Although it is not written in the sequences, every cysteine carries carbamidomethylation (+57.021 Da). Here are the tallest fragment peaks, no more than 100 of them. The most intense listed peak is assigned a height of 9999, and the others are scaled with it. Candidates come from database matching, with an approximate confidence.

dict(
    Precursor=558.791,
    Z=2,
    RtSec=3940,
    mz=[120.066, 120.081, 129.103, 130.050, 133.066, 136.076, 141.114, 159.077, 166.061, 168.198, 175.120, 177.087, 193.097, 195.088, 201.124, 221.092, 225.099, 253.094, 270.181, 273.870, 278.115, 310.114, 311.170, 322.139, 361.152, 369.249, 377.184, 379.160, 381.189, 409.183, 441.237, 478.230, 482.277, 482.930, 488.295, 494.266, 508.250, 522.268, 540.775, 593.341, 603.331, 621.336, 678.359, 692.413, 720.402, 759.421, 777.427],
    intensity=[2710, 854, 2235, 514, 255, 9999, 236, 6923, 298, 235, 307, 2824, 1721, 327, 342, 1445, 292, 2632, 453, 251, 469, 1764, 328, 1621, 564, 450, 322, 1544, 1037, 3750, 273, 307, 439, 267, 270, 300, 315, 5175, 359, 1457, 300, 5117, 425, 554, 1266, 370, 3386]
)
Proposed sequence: DHGVLVVGYGT (confidence 0.99)
Cleavages seen: 9 of 10
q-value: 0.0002
Protein match: Cathepsin L-like (LOC113506377, A0A7E5WWZ6)
Fragment matches: 120.066 is y1; 136.076 is imm(Y); 159.077 is y2-H2O; 177.087 is y2; 193.097 is GY-CO internal; 195.088 is HG internal; 221.092 is GY internal; 225.099 is a2; 253.094 is b2; 270.181 is GVL internal; 278.115 is GYG internal; 310.114 is b3; 311.170 is b6²⁺; 322.139 is y3-H2O; 369.249 is GVLV internal; 377.184 is VGYG internal; 379.160 is y4-H2O; 381.189 is a4; 409.183 is b4; 478.230 is y5-H2O; 522.268 is b5; 593.341 is a6; 603.331 is b6-H2O; 621.336 is b6; 692.413 is a7; 720.402 is b7; 759.421 is b8-H2O; 777.427 is b8

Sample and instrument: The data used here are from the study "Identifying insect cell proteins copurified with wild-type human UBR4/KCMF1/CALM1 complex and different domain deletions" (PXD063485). The sample was sourced from Trichoplusia ni. Conditions of this sample: strain: High Five cells; material: purified recombinant human UBR4/KCMF1/CALM1 complex with copurified insect proteins; extract: HisTrap affinity and size-exclusion purification. The proteins underwent Asp-N digestion. These are HCD spectra acquired on Orbitrap Exploris 480.